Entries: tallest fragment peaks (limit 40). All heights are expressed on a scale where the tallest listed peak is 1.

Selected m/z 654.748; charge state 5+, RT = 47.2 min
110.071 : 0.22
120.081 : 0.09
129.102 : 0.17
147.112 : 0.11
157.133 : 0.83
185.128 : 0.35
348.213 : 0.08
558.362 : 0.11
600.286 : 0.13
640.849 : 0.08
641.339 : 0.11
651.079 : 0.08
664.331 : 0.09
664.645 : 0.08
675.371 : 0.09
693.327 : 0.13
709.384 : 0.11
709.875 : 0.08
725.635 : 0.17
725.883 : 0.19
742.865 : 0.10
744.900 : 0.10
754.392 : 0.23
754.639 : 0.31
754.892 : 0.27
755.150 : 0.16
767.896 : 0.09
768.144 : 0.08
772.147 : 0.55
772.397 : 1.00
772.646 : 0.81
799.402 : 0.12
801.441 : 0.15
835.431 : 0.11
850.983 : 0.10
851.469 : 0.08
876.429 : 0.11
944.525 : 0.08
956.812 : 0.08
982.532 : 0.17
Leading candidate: ALADAC(pam)VDRLFHWVLAHGGAITGEHGIGLAK (prob. 30%)
Ion assignments:
imm(H) 110.071
imm(F) 120.081
y1-H2O 129.102
y1 147.112
a2 157.133
b2 185.128
y7 2+ 348.213
y6 558.362
y14 2+ 640.849
y20 3+ 675.371
y15 2+ 709.384
y16 2+ 744.900
y17 2+ 801.441
y18 2+ 850.983
y10 982.532

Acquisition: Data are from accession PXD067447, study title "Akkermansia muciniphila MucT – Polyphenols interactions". The analysed material came from Akkermansia muciniphila ATCC BAA-835. Sample details: strain: MucT (ATCC BAA-835); material: cells; medium: basal medium; treatment: vehicle control; time: 21 h. The proteins were cleaved with trypsin. Spectra were recorded on Orbitrap Exploris 480 using HCD fragmentation.